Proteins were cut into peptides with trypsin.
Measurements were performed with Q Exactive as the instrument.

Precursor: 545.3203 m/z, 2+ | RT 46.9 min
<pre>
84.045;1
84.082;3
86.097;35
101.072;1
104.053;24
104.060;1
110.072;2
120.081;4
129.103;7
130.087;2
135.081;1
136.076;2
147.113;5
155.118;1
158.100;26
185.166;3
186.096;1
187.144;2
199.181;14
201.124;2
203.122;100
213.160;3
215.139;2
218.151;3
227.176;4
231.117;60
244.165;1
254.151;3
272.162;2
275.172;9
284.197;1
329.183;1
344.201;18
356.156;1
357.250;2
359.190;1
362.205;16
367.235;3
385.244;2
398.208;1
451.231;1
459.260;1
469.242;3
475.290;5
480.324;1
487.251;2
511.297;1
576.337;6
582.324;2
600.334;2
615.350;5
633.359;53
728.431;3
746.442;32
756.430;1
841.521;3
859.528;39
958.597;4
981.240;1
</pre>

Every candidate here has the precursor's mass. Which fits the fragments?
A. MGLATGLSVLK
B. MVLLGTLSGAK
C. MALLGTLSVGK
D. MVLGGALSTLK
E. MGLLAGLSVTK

Answer: B

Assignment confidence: firm, 99%
Assigned peaks: 203.122: a2, 231.117: b2, 633.359: y7, 859.528: y9, 86.097: imm(L/I), 746.442: y8, 104.053: imm(M), 344.201: b3, 362.205: y4, 199.181: internal-LL-CO, 275.172: y3, 129.103: y1-H2O, 576.337: y6, 475.290: y5, 615.350: b6, 147.113: y1, 227.176: internal-LL, 958.597: y10, 841.521: y9-H2O, 84.082: imm(K-NH3), 185.166: internal-VL-CO, 254.151: internal-LGT-H2O, 213.160: internal-VL, 218.151: y2, 385.244: internal-LLGT, 201.124: y2-NH3, 187.144: internal-TL-CO, 272.162: internal-LGT, 130.087: y1-NH3, 215.139: internal-TL, 329.183: internal-LSGA, 284.197: internal-LLG